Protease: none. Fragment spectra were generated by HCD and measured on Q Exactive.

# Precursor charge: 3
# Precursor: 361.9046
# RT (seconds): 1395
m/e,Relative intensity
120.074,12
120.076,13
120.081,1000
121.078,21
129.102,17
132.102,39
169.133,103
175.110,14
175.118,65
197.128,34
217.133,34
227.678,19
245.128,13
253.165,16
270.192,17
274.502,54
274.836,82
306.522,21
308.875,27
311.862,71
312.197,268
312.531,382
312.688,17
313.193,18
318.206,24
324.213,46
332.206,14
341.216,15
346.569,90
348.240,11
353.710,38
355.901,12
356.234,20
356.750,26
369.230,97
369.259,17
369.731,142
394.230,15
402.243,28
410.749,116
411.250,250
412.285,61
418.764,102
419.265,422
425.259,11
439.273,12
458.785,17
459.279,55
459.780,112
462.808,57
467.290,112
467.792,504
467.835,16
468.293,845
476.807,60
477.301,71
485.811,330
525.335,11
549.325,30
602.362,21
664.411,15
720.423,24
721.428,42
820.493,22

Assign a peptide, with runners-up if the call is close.
IRVLGRKEL [confident]

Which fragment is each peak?
m/z 132.102: y1
m/z 602.362: y5
m/z 485.811: y8 2+
m/z 324.213: y8 3+
m/z 270.192: b2
m/z 369.259: b3
m/z 348.240: b6 2+
m/z 412.285: b7 2+
m/z 476.807: b8 2+
m/z 477.301: y8-NH3 2+
m/z 253.165: b2-NH3
m/z 468.293: b8-NH3 2+
m/z 355.901: precursor-H2O 3+